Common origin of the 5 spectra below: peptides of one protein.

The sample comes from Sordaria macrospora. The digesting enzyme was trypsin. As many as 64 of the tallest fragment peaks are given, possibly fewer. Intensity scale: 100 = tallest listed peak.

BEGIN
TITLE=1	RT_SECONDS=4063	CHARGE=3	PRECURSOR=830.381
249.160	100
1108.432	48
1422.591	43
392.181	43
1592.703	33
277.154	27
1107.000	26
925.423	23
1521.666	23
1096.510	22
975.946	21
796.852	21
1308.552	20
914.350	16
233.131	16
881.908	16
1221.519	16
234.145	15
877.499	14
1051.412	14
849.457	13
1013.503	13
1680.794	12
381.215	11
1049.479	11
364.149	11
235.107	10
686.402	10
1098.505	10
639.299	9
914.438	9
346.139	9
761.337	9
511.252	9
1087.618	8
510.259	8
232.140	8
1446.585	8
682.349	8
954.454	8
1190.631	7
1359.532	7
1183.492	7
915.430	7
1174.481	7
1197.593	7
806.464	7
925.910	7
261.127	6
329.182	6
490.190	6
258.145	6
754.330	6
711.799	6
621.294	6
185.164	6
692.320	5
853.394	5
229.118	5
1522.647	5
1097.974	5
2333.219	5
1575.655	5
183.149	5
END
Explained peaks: y2 234.145 | y3 381.215 | y4 510.259 | y5 639.299 | y6 754.330 | y7 914.350 | y8 1051.412 | y9 1108.432 | y10 1221.519 | y11 1308.552 | y12 1422.591 | y12^2+ 711.799 | y13 1521.666 | y13^2+ 761.337 | y14 1592.703 | y14^2+ 796.852 | y15^2+ 853.394 | y16^2+ 881.908 | y17^2+ 925.423 | y18^2+ 975.946 | y19^2+ 1049.479 | y20^2+ 1107.000 | b2 277.154 | b3 392.181 | b17^2+ 925.910 | y5-H2O 621.294 | y14-NH3 1575.655 | y20-H2O^2+ 1097.974 | a2 249.160 | internal-LD 229.118 | internal-FS 235.107 | internal-SGI 258.145 | internal-SGIA 329.182 | internal-DFT-H2O 346.139 | internal-DFT 364.149
Rank 1: YLDFTSGIAVNSLGHC[Carbamidomethyl]DEEFSK
Match confidence: 0.99

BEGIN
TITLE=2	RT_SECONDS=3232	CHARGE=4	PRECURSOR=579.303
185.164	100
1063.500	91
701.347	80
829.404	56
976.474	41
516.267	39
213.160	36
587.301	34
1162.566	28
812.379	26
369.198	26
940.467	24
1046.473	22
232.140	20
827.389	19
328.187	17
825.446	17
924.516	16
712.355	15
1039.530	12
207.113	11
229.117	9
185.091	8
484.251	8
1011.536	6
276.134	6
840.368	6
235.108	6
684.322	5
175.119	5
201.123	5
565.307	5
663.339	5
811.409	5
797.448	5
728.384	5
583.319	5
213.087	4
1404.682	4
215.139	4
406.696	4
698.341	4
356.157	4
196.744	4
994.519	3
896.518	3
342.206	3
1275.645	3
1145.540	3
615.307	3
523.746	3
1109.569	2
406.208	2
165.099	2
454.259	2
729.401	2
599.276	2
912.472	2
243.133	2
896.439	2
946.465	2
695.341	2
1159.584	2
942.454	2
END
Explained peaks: y1 175.119 | y2 232.140 | y3 369.198 | y4 516.267 | y5 587.301 | y6 701.347 | y7 829.404 | y8 976.474 | y9 1063.500 | y10 1162.566 | y11 1275.645 | y12 1404.682 | b2 213.160 | b3 328.187 | b10 1039.530 | y6-NH3 684.322 | y7-NH3 812.379 | y7-NH3^2+ 406.696 | y9-NH3 1046.473 | y9-NH3^2+ 523.746 | y10-NH3 1145.540 | a2 185.164 | internal-PS 185.091 | internal-LD-CO 201.123 | internal-SF-CO 207.113 | internal-DP 213.087 | internal-EI-CO 215.139 | internal-LD 229.117 | internal-SF 235.108 | internal-EI 243.133 | internal-FQ 276.134 | internal-PSGN 356.157 | internal-PSGNK 484.251 | internal-PSGNKV 583.319
Rank 1: VLDPSGNKVEIVSFQNAFHGR
Match confidence: 0.99

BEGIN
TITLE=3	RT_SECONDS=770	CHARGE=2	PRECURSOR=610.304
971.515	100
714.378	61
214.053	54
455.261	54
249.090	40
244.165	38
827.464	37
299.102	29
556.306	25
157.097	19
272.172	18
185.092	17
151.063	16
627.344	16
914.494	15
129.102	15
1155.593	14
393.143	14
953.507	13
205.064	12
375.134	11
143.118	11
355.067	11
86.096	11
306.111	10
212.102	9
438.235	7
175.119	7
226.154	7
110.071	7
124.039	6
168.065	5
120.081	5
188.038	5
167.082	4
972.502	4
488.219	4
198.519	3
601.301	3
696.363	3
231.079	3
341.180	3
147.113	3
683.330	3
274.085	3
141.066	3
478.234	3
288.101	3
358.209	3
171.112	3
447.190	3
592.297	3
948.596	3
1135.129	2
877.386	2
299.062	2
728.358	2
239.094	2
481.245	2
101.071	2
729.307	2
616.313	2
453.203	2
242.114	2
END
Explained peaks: y1 147.113 | y2 244.165 | y3 358.209 | y4 455.261 | y5 556.306 | y6 627.344 | y7 714.378 | y8 827.464 | y9 914.494 | y10 971.515 | b2 249.090 | b3 306.111 | b4 393.143 | y1-H2O 129.102 | y2-H2O 226.154 | y3-NH3 341.180 | y4-NH3 438.235 | y7-H2O 696.363 | y10-H2O 953.507 | b2-CH4SO 185.092 | b2-H2O 231.079 | b3-CH4SO 242.114 | b3-H2O 288.101 | b4-H2O 375.134 | b5-H2O 488.219 | p-H2O^2+ 601.301 | internal-M[Oxidation]G 205.064 | internal-PN 212.102 | immonium L/I 86.096
Rank 1: TM[Oxidation]GSLSATPNPK
Match confidence: 0.99

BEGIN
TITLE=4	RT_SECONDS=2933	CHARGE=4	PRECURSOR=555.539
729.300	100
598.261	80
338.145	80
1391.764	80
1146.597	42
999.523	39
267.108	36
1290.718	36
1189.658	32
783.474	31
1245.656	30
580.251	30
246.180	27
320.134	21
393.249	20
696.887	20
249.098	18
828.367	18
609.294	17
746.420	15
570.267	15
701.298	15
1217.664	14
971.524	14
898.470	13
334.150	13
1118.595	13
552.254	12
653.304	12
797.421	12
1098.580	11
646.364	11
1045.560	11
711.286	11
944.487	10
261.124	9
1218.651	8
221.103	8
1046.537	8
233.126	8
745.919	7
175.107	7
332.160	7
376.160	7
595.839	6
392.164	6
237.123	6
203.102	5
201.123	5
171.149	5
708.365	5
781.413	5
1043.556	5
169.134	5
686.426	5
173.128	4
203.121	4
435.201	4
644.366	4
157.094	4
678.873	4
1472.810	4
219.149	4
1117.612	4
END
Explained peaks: y2 246.180 | y3 393.249 | y6 686.426 | y7 783.474 | y11 1290.718 | y12 1391.764 | y13^2+ 745.919 | b2 267.108 | b3 338.145 | b4 435.201 | b5 598.261 | b6 729.300 | b7 828.367 | y13-H2O 1472.810 | b2-H2O 249.098 | b3-H2O 320.134 | b5-H2O 580.251 | b6-H2O 711.286 | a5 570.267 | internal-VT-CO 173.128 | internal-TT-CO 175.107 | internal-VT 201.123 | internal-TT 203.102 | internal-PY-CO 233.126 | internal-PY 261.124 | internal-APY 332.160 | internal-PYM 392.164
Rank 1: EHAPYMVTTYSRPPPVFVK
Match confidence: 0.99

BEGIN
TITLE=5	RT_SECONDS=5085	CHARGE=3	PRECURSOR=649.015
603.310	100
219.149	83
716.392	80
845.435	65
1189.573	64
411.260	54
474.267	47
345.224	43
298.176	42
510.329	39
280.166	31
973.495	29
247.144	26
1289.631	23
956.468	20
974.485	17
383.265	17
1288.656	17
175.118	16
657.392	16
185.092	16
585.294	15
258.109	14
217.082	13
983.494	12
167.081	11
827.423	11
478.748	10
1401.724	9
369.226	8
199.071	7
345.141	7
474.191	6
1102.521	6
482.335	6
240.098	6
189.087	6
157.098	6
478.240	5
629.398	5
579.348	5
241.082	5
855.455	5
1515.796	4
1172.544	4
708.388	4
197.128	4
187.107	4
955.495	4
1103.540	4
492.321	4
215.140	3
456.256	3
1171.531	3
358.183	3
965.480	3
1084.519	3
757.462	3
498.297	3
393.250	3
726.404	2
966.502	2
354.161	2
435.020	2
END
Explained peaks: y1 175.118 | y3 345.224 | y4 474.267 | y5 603.310 | y6 716.392 | y7 845.435 | y8 973.495 | y10 1189.573 | y12 1401.724 | b2 247.144 | b6 657.392 | y4-H2O 456.256 | y5-H2O 585.294 | y7-H2O 827.423 | y8-H2O 955.495 | y8-NH3 956.468 | y8-H2O^2+ 478.240 | y9-H2O 1084.519 | y10-NH3 1172.544 | a2 219.149 | a6 629.398 | internal-PS-CO 157.098 | internal-PS-H2O 167.081 | internal-PS 185.092 | internal-VS 187.107 | internal-SE-CO 189.087 | internal-VP 197.128 | internal-SE-H2O 199.071 | internal-SE 217.082 | internal-EQ-H2O 240.098 | internal-EQ 258.109 | internal-PSL-H2O 280.166 | internal-PSL 298.176 | internal-SEQ 345.141 | internal-PSLL 411.260 | internal-PSLLV 510.329
Rank 1: FVPSLLVSEQEIEEGLR
Match confidence: 0.99

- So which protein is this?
  acetylornithine transaminase (SMACR_04149, A0A8S8ZNZ3).

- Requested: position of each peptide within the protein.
  EHAPYMVTTYSRPPPVFVK (55-73), YLDFTSGIAVNSLGHCDEEFSK (87-108), VLDPSGNKVEIVSFQNAFHGR (175-195), TMGSLSATPNPK (196-207), FVPSLLVSEQEIEEGLR (428-444).

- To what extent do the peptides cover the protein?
  They account for 91 of the protein's 457 residues (20%).